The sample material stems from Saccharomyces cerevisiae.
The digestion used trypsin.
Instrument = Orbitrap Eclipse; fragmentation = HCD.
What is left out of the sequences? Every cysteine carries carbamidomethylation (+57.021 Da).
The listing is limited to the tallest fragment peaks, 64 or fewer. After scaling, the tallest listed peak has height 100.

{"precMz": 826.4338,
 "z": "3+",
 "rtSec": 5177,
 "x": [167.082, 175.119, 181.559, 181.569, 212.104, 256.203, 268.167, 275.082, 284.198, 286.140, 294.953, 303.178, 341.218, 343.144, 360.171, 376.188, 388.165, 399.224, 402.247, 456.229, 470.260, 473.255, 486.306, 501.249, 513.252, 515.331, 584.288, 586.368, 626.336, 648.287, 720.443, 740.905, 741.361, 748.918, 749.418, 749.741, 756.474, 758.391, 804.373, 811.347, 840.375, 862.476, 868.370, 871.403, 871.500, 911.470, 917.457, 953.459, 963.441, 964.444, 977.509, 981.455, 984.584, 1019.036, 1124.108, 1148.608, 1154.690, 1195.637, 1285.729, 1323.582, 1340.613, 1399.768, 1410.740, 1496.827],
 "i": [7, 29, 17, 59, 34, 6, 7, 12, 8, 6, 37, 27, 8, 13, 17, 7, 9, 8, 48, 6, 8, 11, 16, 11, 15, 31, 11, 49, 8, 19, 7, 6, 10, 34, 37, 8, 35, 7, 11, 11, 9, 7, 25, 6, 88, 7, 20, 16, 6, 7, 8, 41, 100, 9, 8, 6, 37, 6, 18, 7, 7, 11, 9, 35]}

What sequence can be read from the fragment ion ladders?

Neutral mass 2476.280 Da (precursor m/z 826.4338, 3+).

Stepping through the y ions from the C-terminus, beginning from water plus a proton (19.018):
y1 175.119: +156.101 = R
y2 303.178: +128.059 = Q
y3 402.247: +99.069 = V
y4 515.331: +113.084 = L/I
y5 586.368: +71.037 = A
y 756.474: +170.106 = tentatively A + V, or G + L/I, order unknown
y 871.500: +115.026 = D
y 984.584: +113.084 = L/I
y 1154.690: +170.106 = tentatively A + V, or G + L/I, order unknown
y 1285.729: +131.039 = M
y 1399.768: +114.039 = N
y 1496.827: +97.059 = P
From the final y ion to the whole peptide (MH+): 980.46 = a stretch that the mass alone does not identify

b-ion series, N-terminus onward, starting at 1.007 (a proton):
b 275.082: +274.075 = tentatively C(+57.02) + N, order unknown
b 388.165: +113.083 = L/I
b 501.249: +113.084 = L/I
b 648.287: +147.038 = M(+15.99)
b 811.347: +163.060 = Y
b 868.370: +57.023 = G
b 981.455: +113.085 = L/I
b 1323.582: +342.127 = a stretch that the mass alone does not identify

Combined: <gap 274.075>LLM[Oxidation]YGLPNM<gap 170.106>LD<gap 170.106>ALVQR. These steps give only the mass of each gap. Leu and Ile weigh the same, so both are written L.

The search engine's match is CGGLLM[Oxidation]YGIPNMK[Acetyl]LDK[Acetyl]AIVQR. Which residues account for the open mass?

The gap of 274.075 is C[Carbamidomethyl]GG, calculated 274.074.
The gap of 170.106 is K[Acetyl], calculated 170.106.
The gap of 170.106 is K[Acetyl], calculated 170.106.
Total: 2476.264 Da calculated, 2476.280 Da from the precursor.

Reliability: 90%
Peak identities: {"y1": 175.119, "y2": 303.178, "y3": 402.247, "y4": 515.331, "y5": 586.368, "y6": 756.474, "y7": 871.500, "y8": 984.584, "y9": 1154.690, "y10": 1285.729, "y11": 1399.768, "y12": 1496.827, "y12++": 748.918, "b3": 275.082, "b4": 388.165, "b5": 501.249, "b6": 648.287, "b7": 811.347, "b8": 868.370, "b9": 981.455, "b12": 1323.582, "b6-CH4SO": 584.288, "b8-CH4SO": 804.373, "b9-CH4SO": 917.457, "b9-H2O": 963.441, "a4": 360.171, "a5": 473.255, "a8": 840.375, "a9": 953.459, "PN internal": 212.104, "K[Acetyl]L-CO internal": 256.203, "GIP internal": 268.167, "K[Acetyl]L internal": 284.198, "DK[Acetyl] internal": 286.140, "IVQ internal": 341.218, "PNM internal": 343.144, "K[Acetyl]LD internal": 399.224, "IPNM internal": 456.229, "LDK[Acetyl]A internal": 470.260, "PNMK[Acetyl] internal": 513.252, "PNMK[Acetyl]L internal": 626.336, "PNMK[Acetyl]LD internal": 741.361, "y12++ isotope": 749.418, "b9-H2O isotope": 964.444}